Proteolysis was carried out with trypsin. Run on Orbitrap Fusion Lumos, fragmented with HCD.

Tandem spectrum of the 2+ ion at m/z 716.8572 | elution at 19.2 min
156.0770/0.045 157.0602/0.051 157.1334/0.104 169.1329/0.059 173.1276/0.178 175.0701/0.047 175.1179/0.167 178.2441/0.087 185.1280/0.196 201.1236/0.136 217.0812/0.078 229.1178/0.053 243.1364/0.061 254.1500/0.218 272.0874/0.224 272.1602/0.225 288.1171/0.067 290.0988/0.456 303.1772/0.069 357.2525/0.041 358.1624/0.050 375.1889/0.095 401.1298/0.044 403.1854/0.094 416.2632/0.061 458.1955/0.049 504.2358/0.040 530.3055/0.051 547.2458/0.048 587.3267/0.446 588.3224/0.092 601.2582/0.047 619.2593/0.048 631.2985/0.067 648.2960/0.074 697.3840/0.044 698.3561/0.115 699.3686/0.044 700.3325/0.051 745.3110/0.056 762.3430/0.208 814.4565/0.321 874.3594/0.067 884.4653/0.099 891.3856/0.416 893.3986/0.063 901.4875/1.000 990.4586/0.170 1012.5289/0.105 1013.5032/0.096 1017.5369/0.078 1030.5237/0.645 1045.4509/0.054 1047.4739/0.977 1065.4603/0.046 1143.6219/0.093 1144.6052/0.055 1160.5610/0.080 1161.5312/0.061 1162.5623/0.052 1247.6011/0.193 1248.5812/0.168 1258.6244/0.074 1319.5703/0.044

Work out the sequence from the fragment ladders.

The 2+ precursor ion, m/z 716.8572, has neutral mass 1431.700 Da.

y ions, from the C-terminus, starting at water plus a proton (19.018):
y1 175.1179: +156.1001 = R
y2 303.1772: +128.0593 = Q
y3 416.2632: +113.0860 = L/I
y4 530.3055: +114.0423 = N
y5 587.3267: +57.0212 = G
y7 814.4565: +227.1298 = possibly A + R, or L/I + N, or Q + V
y8 901.4875: +87.0310 = S
y9 1030.5237: +129.0362 = E
y10 1143.6219: +113.0982 = L/I
From the end of the y ladder to the whole peptide (MH+): 289.09 = possibly C + W

b ladder (N-terminus first), start = proton (1.007):
b2 175.0701: +174.0628 = possibly A + C, or S + S
b3 290.0988: +115.0287 = D
b4 403.1854: +113.0866 = L/I
b6 619.2593: +216.0739 = possibly C + L/I, or D + T, or E + S

Sequence with mass gaps: {174.0628}DLES{227.1298}GNLQR. I and L are not distinguished.

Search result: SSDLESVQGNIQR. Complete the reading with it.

Gap 174.0628 -> SS (174.064)
Gap 227.1298 -> VQ (227.127)
Peptide mass: 1431.695 Da (calculated).

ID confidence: high, 99%
Interpreted peaks:
* 157.0602 = b2-H2O
* 175.0701 = b2
* 175.1179 = y1
* 201.1236 = internal DL-CO
* 217.0812 = internal ES
* 229.1178 = internal DL
* 243.1364 = internal LE
* 272.0874 = b3-H2O
* 290.0988 = b3
* 303.1772 = y2
* 358.1624 = internal DLE
* 375.1889 = a4
* 403.1854 = b4
* 416.2632 = y3
* 530.3055 = y4
* 587.3267 = y5
* 601.2582 = b6-H2O
* 619.2593 = b6
* 698.3561 = y6-NH3
* 814.4565 = y7
* 884.4653 = y8-NH3
* 901.4875 = y8
* 1012.5289 = y9-H2O
* 1013.5032 = y9-NH3
* 1030.5237 = y9
* 1143.6219 = y10
* 1258.6244 = y11